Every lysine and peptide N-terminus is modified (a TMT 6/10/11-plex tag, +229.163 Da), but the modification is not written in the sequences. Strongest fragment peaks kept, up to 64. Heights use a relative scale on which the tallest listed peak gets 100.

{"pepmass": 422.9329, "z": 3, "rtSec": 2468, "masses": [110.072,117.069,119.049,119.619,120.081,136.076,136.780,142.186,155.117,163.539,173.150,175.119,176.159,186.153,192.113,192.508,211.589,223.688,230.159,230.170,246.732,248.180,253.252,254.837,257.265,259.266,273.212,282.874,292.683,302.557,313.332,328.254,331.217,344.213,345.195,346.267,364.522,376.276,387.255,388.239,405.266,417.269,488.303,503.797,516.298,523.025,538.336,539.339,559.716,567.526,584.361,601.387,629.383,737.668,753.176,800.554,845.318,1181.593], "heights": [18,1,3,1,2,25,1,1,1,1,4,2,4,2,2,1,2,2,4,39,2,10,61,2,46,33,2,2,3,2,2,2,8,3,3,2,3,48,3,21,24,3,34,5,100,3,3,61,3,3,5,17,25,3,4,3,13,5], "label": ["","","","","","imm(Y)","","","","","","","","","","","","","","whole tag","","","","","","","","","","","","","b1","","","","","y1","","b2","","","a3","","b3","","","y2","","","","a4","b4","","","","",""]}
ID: TGQIVYK - 65%; or TGQLVYK - 30%

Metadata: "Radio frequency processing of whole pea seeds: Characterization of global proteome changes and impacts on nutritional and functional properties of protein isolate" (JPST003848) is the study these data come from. Origin (species): Lathyrus oleraceus subsp. oleraceus. The sample: material: seed protein isolate. Proteins were subjected to digestion with trypsin. Spectra were acquired on Q Exactive.